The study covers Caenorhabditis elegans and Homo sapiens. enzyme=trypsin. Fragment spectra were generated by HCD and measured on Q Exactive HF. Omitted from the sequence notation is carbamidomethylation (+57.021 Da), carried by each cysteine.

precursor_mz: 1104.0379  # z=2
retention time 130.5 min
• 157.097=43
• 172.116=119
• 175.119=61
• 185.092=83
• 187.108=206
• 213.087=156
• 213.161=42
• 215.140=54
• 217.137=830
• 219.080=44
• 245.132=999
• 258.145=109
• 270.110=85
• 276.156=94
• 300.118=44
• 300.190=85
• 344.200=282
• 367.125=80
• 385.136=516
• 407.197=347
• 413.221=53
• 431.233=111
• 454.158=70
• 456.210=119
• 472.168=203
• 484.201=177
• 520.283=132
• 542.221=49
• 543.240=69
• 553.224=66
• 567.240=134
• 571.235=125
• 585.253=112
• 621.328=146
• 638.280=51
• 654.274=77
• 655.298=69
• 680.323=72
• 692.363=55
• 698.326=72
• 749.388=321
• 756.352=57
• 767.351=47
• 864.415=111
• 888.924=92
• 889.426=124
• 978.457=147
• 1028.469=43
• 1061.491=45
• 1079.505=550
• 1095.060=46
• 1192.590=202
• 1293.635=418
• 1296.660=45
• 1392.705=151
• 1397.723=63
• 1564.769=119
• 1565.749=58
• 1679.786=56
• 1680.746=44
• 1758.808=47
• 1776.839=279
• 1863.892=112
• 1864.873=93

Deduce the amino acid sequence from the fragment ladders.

Precursor at m/z 1104.0379 and 2+, hence neutral mass 2206.061 Da.

y ladder, read from the C-terminal end, beginning with water plus a proton (19.018):
y2 276.156: +257.138 = a gap that fits E + K, or R + T (order open)
y3 407.197: +131.041 = M
y4 520.283: +113.086 = L/I
y5 621.328: +101.045 = T
y6 692.363: +71.035 = A
y7 749.388: +57.025 = G
y8 864.415: +115.027 = D
y9 978.457: +114.042 = N
y10 1079.505: +101.048 = T
y11 1192.590: +113.085 = L/I
y12 1293.635: +101.045 = T
y13 1392.705: +99.070 = V
y? 1679.786: +287.081 = a gap that this step does not resolve
y? 1776.839: +97.053 = P
Last y ion to whole peptide (MH+): 430.23 = a gap that this step does not resolve

b series, read from the N-terminus, beginning at a proton (1.007):
b2 245.132: +244.125 = a gap that fits F + P, or L/I + M (order open)
b3 344.200: +99.068 = V
b4 431.233: +87.033 = S

Combined: (244.125 Da)VSP(287.081 Da)VTLTNDGATLM(257.138 Da). These steps give only the mass of each gap. Any L could be I.

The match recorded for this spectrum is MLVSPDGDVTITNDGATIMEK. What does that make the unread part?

244.125 = ML (calculated 244.125)
287.081 = DGD (calculated 287.075)
257.138 = EK (calculated 257.138)
Calculated mass 2206.050 Da; observed 2206.061 Da.

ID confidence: firm
Interpreted peaks: 157.10 internal-SP-CO, 185.09 internal-SP, 187.11 internal-VS, 213.09 internal-PD, 213.16 internal-LV, 215.14 internal-TI, 217.14 a2, 245.13 b2, 258.15 y2-H2O, 270.11 internal-PDG, 276.16 y2, 300.12 internal-SPD, 300.19 internal-LVS, 344.20 b3, 385.14 internal-PDGD, 407.20 y3, 413.22 b4-H2O, 431.23 b4, 484.20 internal-PDGDV, 520.28 y4, 585.25 internal-PDGDVT, 621.33 y5, 692.36 y6, 749.39 y7, 864.42 y8, 888.92 y17 2+, 889.43 y17 2+ 13C, 978.46 y9, 1061.49 y10-H2O, 1079.51 y10, 1192.59 y11, 1293.64 y12, 1392.71 y13, 1679.79 y16, 1776.84 y17